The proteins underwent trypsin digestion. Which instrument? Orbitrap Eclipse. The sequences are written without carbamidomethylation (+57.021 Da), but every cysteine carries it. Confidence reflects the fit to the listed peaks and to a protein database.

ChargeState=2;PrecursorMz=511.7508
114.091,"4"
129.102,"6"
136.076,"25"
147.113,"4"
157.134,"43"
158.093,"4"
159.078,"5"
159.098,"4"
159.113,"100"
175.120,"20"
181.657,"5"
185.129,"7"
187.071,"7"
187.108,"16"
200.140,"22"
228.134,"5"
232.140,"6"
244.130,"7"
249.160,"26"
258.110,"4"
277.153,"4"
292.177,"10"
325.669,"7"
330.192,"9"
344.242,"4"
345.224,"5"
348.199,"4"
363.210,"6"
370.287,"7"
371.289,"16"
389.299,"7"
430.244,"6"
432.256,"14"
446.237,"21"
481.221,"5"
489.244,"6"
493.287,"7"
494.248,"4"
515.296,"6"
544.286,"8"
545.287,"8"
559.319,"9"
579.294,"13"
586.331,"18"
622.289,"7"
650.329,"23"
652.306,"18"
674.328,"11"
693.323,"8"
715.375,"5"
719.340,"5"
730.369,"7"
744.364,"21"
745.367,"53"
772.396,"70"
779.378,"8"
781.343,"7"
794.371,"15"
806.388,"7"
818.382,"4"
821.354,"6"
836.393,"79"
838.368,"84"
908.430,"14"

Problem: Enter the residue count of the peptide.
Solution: 10 residues in total.

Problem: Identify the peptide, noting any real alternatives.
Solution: SVGEAM[+15.9949]SLGR
How sure: near certain

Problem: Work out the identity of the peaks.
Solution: y1 at 175.120; y2 at 232.140; y3 at 345.224; y4 at 432.256; y5 at 579.294; y6 at 650.329; y6²⁺ at 325.669; y7 at 779.378; y8 at 836.393; b2 at 187.108; b3 at 244.130; y1-NH3 at 158.093; y5-CH4SO at 515.296; y6-CH4SO at 586.331; y7-CH4SO at 715.375; y8-CH4SO at 772.396; y8-H2O at 818.382; a2 at 159.113; int(GEA) at 258.110

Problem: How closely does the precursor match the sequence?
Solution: Calculation gives m/z 511.7504, hence an error of +0.8 ppm.

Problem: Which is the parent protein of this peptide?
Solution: Carbamoyl phosphate synthase large chain (carB, P9WPK3), residues 384 to 393.

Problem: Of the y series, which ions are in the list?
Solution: y1, y2, y3, y4, y5, y6, y7 and y8.

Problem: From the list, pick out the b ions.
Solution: b2 and b3.